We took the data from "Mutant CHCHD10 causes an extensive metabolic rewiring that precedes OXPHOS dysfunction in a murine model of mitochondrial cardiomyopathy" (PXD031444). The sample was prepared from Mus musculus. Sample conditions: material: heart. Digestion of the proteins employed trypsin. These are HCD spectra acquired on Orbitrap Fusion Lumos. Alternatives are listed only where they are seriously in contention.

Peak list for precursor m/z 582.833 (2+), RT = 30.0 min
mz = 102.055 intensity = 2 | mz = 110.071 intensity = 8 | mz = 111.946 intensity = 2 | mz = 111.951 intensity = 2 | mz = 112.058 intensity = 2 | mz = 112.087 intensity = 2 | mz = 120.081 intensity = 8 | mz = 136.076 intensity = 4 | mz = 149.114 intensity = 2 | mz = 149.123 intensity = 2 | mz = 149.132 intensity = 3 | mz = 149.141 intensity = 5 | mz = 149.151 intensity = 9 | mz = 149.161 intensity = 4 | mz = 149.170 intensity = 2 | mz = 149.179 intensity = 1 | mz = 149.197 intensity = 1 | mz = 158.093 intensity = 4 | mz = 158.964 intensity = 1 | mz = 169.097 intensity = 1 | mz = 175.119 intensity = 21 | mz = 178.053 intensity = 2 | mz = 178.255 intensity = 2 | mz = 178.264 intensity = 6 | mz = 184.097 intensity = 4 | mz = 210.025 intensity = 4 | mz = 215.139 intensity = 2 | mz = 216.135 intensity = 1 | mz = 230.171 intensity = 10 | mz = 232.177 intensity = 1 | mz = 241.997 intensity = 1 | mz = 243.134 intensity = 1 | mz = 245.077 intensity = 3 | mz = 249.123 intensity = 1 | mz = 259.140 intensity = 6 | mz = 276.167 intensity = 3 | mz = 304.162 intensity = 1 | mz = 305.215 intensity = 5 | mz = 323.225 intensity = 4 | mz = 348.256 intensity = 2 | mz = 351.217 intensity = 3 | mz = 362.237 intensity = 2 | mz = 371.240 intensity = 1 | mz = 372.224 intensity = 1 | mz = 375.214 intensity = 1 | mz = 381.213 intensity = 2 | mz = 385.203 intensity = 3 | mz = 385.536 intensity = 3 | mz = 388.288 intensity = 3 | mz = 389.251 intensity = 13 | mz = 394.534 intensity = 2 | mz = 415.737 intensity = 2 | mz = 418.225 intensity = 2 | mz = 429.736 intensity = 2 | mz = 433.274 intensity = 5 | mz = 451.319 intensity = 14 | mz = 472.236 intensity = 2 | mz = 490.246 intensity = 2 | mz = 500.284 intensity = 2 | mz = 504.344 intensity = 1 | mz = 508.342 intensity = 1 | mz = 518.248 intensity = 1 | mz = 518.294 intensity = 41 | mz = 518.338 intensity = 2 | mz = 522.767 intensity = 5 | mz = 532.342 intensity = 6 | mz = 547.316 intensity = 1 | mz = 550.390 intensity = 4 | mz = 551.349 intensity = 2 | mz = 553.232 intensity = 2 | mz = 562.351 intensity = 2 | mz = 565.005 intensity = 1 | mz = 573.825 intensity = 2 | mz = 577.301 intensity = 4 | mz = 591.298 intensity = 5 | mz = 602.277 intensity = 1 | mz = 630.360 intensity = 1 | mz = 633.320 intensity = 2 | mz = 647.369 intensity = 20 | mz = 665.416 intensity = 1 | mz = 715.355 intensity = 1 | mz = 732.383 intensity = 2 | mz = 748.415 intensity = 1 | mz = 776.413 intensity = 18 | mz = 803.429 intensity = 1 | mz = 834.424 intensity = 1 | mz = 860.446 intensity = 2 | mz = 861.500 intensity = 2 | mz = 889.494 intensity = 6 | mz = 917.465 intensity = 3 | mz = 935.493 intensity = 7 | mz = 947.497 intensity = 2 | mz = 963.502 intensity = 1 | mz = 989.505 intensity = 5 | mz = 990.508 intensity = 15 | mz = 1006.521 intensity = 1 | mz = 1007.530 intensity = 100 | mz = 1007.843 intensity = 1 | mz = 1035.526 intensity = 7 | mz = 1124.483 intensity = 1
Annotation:
y4 518.29
y1 175.12
b4 647.37
b5 776.41
y3 389.25
y2-17 259.14
b3 532.34
b6 889.49
tag ion 305.22
b2 433.27
y1-17 158.09
y2 276.17
imm. E 102.06
prec-18^2 573.83
y6 732.38
imm. R-17 112.09
a6 861.50
b1 362.24
y5 633.32
y4-18 500.28
y3-17 372.22
y7 803.43
a5 748.42
a3 504.34
y3-18 371.24
Rank 1: [+304.2071]-GAVDELTR (99%)
Monoisotopic mass: 1163.6471 Da
Explained intensity: 34%
Organism: Mus musculus